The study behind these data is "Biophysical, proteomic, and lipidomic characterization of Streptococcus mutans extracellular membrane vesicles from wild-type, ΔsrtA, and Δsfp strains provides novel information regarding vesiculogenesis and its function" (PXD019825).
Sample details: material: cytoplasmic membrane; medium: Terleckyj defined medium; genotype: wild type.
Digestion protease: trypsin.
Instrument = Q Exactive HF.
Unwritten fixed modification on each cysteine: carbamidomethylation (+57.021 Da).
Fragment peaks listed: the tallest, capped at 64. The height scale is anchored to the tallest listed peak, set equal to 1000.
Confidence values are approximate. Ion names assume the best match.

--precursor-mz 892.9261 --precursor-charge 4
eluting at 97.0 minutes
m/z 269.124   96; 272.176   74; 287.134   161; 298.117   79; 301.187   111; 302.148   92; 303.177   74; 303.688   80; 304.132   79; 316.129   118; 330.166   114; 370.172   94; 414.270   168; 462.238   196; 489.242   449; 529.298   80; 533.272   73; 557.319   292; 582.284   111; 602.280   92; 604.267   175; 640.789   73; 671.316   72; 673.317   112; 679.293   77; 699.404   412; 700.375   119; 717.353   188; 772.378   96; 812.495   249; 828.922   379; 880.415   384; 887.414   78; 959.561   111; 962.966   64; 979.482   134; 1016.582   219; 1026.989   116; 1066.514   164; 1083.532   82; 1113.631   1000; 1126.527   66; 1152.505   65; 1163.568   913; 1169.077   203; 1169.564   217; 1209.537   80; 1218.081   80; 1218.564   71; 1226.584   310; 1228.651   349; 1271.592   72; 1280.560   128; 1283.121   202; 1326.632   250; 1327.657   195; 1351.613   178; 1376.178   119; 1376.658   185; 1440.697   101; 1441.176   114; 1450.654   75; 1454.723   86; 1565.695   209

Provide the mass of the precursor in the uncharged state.
The value is 3567.675 Da, the product of (m/z − 1.00728) and 4.

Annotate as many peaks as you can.
269.124 -> internal TNA-H2O; 287.134 -> internal TNA; 303.177 -> y3; 304.132 -> b3; 330.166 -> internal TVE; 462.238 -> internal TTMK; 489.242 -> y5; 582.284 -> y11 2+; 604.267 -> y6; 671.316 -> b7-H2O; 717.353 -> y7; 880.415 -> y8; 962.966 -> y17 2+; 979.482 -> y9; 1026.989 -> y19 2+; 1066.514 -> y10; 1083.532 -> y20 2+; 1163.568 -> y11; 1169.077 -> y22 2+; 1218.081 -> y23-NH3 2+; 1226.584 -> y23 2+; 1283.121 -> y24 2+; 1326.632 -> y12; 1440.697 -> y26 2+; 1454.723 -> y13

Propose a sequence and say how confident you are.
AMTNATVEWIDGNLGAHTTMKYPSVYLDGEGAR (high, 99%)

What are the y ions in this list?
y3, y5, y6, y7, y8, y9, y10, y11, y12, y13, y17, y19, y20, y22, y23, y24 and y26.

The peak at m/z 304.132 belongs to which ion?
The ion observed at m/z 304.132 is b3. It represents the first 3 residues (AMT), charge 1+.

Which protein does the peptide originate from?
Fe-S cluster assembly protein SufB (sufB, A0AAX1K1K6), residues 284 to 316.

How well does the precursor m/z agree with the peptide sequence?
The error is -0.3 ppm relative to the theoretical m/z of 892.9263.